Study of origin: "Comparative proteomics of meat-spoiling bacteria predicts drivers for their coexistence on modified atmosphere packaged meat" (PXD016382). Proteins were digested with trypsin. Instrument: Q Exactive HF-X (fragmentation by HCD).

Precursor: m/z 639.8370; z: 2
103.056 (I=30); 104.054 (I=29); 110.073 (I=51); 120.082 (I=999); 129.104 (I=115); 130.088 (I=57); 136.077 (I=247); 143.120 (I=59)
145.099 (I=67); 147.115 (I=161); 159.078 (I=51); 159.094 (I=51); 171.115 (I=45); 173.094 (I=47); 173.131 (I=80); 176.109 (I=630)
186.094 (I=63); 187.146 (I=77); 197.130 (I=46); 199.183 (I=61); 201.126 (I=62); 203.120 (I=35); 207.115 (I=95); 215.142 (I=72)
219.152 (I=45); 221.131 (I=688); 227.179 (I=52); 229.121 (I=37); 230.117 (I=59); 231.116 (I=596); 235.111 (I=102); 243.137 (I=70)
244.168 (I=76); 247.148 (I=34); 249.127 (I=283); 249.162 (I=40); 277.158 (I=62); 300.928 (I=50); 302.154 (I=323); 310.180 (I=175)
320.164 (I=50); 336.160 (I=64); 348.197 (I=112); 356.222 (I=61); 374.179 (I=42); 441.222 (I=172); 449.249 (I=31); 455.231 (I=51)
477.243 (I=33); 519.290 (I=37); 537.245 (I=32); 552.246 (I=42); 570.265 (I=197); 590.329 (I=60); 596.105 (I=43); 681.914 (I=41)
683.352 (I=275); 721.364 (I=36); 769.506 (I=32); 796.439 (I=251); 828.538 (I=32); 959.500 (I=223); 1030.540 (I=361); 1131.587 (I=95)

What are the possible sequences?
FTAYLIEMYK
Probability: 0.99

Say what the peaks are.
120.082: Imm-F
221.131: a2
231.116: b2-H2O
1030.540: y8
302.154: b3-H2O
249.127: b2
683.352: y5
796.439: y6
136.077: Imm-Y
959.500: y7
570.265: y4
310.180: y2
441.222: y3
147.115: y1
129.104: y1-H2O
348.197: int AYL
235.111: int AY
207.115: int AY-CO
1131.587: y9
215.142: int IE-CO
243.137: int IE
145.099: int TA-CO
336.160: int TAY
277.158: int YL
199.183: int LI-CO
356.222: int LIE
130.088: y1-NH3
227.179: int LI
320.164: b3
173.094: int TA
374.179: int IEM
249.162: int YL-CO
519.290: int YLIE
537.245: int IEMY
104.054: Imm-M